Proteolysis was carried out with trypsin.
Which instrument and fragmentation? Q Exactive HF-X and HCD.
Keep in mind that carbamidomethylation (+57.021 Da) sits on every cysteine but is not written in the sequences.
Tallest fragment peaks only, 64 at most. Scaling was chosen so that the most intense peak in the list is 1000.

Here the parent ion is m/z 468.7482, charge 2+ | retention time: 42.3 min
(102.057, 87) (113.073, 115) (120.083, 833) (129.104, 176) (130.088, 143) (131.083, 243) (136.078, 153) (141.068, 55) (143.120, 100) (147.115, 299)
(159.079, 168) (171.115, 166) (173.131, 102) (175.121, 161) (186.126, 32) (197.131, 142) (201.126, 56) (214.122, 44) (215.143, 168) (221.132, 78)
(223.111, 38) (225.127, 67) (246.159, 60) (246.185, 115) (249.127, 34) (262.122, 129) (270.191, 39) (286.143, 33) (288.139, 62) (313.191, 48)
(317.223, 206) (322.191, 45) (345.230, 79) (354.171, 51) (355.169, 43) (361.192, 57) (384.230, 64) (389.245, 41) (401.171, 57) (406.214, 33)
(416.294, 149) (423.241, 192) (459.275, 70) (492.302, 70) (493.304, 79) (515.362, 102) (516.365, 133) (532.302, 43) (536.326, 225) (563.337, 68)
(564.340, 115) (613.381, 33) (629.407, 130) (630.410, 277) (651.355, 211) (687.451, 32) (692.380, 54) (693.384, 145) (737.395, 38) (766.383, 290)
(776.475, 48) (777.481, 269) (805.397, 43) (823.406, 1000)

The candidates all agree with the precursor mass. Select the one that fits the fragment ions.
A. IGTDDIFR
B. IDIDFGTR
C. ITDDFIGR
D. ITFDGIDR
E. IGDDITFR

E, that is, IGDDITFR. A count of matched b and y ions gives 5 for A, 2 for B, 5 for C, 4 for D and 10 for E.

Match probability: 99%
Interpreted peaks:
175.121,y1
322.191,y2
423.241,y3
536.326,y4
651.355,y5
766.383,y6
823.406,y7
171.115,b2
286.143,b3
401.171,b4
406.214,y3-17
805.397,y7-18
143.120,a2
197.131,internal IT-18
215.143,internal IT
221.132,internal TF-28
249.127,internal TF
120.083,Imm-F
Likely interfering peptide: GTFNVVAVK/2 at m/z 467.78, with y1 147.115, b2 159.079, y2 246.185, y3 317.223, y4 416.294, y5 515.362, y6 629.407, y7 776.475